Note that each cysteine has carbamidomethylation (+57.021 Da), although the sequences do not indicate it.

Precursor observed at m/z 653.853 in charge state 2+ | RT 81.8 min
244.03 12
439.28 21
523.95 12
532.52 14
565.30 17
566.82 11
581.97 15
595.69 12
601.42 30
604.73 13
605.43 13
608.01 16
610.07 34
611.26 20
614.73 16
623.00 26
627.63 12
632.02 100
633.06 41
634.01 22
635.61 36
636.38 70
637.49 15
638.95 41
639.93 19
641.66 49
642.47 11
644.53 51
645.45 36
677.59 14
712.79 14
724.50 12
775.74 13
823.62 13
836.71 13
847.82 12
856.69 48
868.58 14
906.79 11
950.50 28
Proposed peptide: [Carbamyl]-TVINGQIVYEK
Confidence: medium, 70%
Neutral mass: 1305.691 Da
Annotated peaks:
244.03 12 b2
439.28 21 y3
523.95 12 unknown
532.52 14 y9(2+)
565.30 17 unknown
566.82 11 unknown
581.97 15 y10(2+)
595.69 12 unknown
601.42 30 unknown
604.73 13 unknown
605.43 13 unknown
608.01 16 unknown
610.07 34 unknown
611.26 20 unknown
614.73 16 unknown
623.00 26 unknown
627.63 12 unknown
632.02 100 unknown
633.06 41 unknown
634.01 22 unknown
635.61 36 unknown
636.38 70 unknown
637.49 15 unknown
638.95 41 unknown
639.93 19 unknown
641.66 49 unknown
642.47 11 unknown
644.53 51 parent-H2O(2+)
645.45 36 unknown
677.59 14 unknown
712.79 14 unknown
724.50 12 unknown
775.74 13 unknown
823.62 13 unknown
836.71 13 y7
847.82 12 unknown
856.69 48 unknown
868.58 14 b8
906.79 11 unknown
950.50 28 y8

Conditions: Source organism: Bacillus subtilis subsp. subtilis str. 168. The sample: strain: 168 trp+; material: cells; extract: Lys-C digest; method: LTQ Orbitrap Elite, CID. Method used for fragmentation: CID. MS2 resolution: low (0.5 m/z tolerance).